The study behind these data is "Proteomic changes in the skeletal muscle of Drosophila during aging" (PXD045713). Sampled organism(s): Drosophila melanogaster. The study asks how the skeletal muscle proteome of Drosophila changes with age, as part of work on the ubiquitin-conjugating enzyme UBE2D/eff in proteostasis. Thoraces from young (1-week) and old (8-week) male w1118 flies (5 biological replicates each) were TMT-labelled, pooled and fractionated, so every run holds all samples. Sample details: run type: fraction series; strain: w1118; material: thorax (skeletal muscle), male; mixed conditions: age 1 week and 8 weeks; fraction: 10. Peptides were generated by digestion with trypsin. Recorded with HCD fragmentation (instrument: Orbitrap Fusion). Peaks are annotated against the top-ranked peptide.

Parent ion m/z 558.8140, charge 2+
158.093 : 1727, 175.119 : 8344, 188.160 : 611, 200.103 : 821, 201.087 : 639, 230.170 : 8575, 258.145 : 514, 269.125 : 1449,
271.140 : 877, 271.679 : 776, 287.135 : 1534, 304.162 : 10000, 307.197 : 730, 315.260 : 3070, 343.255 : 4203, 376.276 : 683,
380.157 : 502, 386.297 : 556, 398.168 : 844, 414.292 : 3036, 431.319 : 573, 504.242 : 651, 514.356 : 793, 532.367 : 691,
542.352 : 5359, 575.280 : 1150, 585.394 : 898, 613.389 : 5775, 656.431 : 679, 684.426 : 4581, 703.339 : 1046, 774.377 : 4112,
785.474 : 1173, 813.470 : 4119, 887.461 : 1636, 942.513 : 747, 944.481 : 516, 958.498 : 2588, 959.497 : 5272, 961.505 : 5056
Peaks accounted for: 175.119 y1 +R, 304.162 y2 +E, 504.242 y4 +AE, 575.280 y5 +A, 703.339 y6 +Q, 774.377 y7 +A, 343.255 b1 +[TMT6plex]-L, 414.292 b2 +A, 542.352 b3 +Q, 613.389 b4 +A, 684.426 b5 +A, 813.470 b6 +E, 942.513 b7 +E, 158.093 y1-NH3, 287.135 y2-NH3, 315.260 a1, 386.297 a2, 514.356 a3, 585.394 a4, 656.431 a5, 785.474 a6, 200.103 int AQ, 201.087 int AE, 271.140 int AQA, 230.170 tag ion
Best candidate: [TMT6plex]-LAQAAEER 0.99
Modified residues: a TMT 6/10/11-plex tag on the N-terminus
Molecular formula: C44[13C]4H82N13[15N]O16
Calculated mass: 1115.6138 Da
Observed mass: 1115.613 Da
Order taken from the database: none